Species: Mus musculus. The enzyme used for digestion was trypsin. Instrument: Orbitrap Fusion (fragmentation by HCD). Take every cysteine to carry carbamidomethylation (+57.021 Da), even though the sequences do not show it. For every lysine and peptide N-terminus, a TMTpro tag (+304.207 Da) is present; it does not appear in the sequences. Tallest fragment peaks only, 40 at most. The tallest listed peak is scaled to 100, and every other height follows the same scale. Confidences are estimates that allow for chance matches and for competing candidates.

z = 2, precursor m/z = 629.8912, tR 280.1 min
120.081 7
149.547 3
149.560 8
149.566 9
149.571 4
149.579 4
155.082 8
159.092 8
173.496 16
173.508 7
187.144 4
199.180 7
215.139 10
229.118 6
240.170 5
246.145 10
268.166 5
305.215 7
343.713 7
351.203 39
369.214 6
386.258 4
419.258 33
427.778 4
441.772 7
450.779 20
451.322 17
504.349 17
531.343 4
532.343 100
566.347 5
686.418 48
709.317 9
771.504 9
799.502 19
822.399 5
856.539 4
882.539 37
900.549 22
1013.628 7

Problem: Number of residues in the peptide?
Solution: It contains 9 residues.

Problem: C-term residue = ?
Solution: Residue: asparagine (N).

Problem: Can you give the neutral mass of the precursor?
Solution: Neutral mass: 1257.768 Da; formula: (m/z − 1.00728) × 2.

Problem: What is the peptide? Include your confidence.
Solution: NIPGITLLN
Assignment confidence: high

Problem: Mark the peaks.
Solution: 155.082 int PG | 187.144 int IT-CO | 215.139 int IT | 229.118 y2-NH3 | 246.145 y2 | 268.166 int IPG | 305.215 whole tag | 369.214 int PGIT | 419.258 b1 | 504.349 a2 | 532.343 b2 | 686.418 b4 | 771.504 a5 | 799.502 b5 | 882.539 b6-H2O | 900.549 b6 | 1013.628 b7